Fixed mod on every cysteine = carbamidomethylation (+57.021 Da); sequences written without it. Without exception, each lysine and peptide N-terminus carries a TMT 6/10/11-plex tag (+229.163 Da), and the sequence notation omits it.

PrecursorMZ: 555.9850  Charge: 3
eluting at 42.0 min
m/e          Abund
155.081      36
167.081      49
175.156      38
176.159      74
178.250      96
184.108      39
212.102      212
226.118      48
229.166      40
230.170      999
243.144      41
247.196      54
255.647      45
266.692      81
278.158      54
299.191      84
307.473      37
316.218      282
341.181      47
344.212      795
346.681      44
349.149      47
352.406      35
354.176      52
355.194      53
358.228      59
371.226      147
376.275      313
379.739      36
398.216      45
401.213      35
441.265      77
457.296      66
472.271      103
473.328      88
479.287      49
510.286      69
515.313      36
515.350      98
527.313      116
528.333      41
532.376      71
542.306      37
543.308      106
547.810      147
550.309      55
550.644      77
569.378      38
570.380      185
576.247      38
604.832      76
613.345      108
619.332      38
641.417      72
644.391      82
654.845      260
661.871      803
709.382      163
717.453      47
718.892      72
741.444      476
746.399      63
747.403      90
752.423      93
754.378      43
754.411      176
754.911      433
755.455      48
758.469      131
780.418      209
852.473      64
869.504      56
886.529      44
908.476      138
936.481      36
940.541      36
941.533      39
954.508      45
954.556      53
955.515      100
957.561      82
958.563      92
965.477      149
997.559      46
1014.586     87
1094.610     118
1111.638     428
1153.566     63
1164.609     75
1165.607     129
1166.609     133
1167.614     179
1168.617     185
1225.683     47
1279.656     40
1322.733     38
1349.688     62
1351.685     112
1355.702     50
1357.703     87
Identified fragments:
| m/z | ion |
|---|---|
| 376.275 | y1 +K |
| 532.376 | y2 +R |
| 266.692 | y2^2+ |
| 758.469 | y4 +PE |
| 379.739 | y4^2+ |
| 886.529 | y5 +Q |
| 957.561 | y6 +A |
| 479.287 | y6^2+ |
| 1014.586 | y7 +G |
| 1111.638 | y8 +P |
| 1225.683 | y9 +N |
| 613.345 | y9^2+ |
| 1322.733 | y10 +P |
| 661.871 | y10^2+ |
| 344.212 | b1 +N |
| 441.265 | b2 +P |
| 709.382 | b5 +NPG |
| 780.418 | b6 +A |
| 908.476 | b7 +Q |
| 515.350 | y2-NH3 |
| 644.391 | y3-NH3 |
| 741.444 | y4-NH3 |
| 371.226 | y4-NH3^2+ |
| 869.504 | y5-NH3 |
| 940.541 | y6-NH3 |
| 997.559 | y7-NH3 |
| 1094.610 | y8-NH3 |
| 547.810 | y8-NH3^2+ |
| 604.832 | y9-NH3^2+ |
| 316.218 | a1 |
| 527.313 | a3 |
| 752.423 | a6 |
| 550.309 | p-NH3^3+ |
| 155.081 | internal PG |
| 184.108 | internal PN-CO |
| 212.102 | internal PN |
| 226.118 | internal QP |
| 354.176 | internal PGAQ |
| 230.170 | whole tag |
| 550.644 | p-NH3^3+ isotope |
| 941.533 | y6-NH3 isotope |
| 958.563 | y6 isotope |
Best candidate: NPNPGAQPERK
Estimated probability: 99%
Formula: C66[13C]8H122N20[15N]2O21 | Calculated mass: 1664.9364 Da | Mass error: -1.9 ppm | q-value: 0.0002 | Protein: Alpha-2-antiplasmin (SERPINF2, P28800) | Location: 436-446 | Neutral mass: 1664.933 Da | Order not fixed by the main ion series: P8-E9

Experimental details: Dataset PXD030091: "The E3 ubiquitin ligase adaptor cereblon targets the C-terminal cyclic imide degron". Species in the dataset: Homo sapiens and Bos taurus. The study maps C-terminal cyclic imide post-translational modifications in proteins and tests whether the E3 ligase adaptor cereblon recognises them as degrons. Proteomes of tissues (red blood cells, bovine lens) and human cell lines were profiled by TMT-labelled quantitative proteomics to see how cereblon regulates these modifications globally. Protein cleavage by trypsin. Acquisition details: instrument Orbitrap Fusion Lumos, fragmentation HCD.